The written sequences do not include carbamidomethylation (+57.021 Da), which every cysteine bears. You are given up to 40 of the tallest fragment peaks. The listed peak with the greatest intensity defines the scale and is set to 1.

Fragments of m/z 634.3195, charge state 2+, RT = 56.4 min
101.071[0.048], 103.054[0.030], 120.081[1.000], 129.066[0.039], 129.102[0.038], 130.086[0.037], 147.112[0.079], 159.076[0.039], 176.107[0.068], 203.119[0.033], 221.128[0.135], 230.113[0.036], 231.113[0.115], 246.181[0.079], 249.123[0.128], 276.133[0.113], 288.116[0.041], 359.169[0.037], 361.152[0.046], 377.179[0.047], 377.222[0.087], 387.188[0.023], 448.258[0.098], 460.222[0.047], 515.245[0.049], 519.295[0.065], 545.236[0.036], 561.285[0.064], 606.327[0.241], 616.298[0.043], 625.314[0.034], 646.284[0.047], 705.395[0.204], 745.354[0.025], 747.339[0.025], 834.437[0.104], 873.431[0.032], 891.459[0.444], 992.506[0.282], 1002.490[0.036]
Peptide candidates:
#1 GAFTGEVSAAMVK - very high, 99%
Elemental formula: C55H90N14O18S
Calculated monoisotopic mass: 1266.6278 Da
Mass error: -2.7 ppm
Species: Segatella baroniae
Observed mass: 1266.624 Da
Stretches of unproven order: G1-A2
Fragment assignments: 101.071 a2 | 120.081 imm. F | 129.066 b2 | 129.102 y1-H2O | 130.086 y1-NH3 | 147.112 y1 | 159.076 internal-TG | 221.128 internal-FT-CO | 230.113 internal-SAA | 231.113 internal-FT-H2O | 246.181 y2 | 249.123 internal-FT | 276.133 b3 | 288.116 internal-TGE | 359.169 b4-H2O | 361.152 internal-SAAM | 377.179 b4 | 377.222 y3 | 387.188 internal-TGEV | 448.258 y4 | 519.295 y5 | 545.236 b6-H2O | 561.285 y11-H2O²⁺ | 606.327 y6 | 625.314 p-H2O²⁺ | 705.395 y7 | 834.437 y8 | 891.459 y9 | 992.506 y10

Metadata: Organism(s): Segatella baroniae B14. Enzyme used for proteolysis: trypsin. Peptides were fragmented with HCD and the spectra were recorded on Q Exactive HF.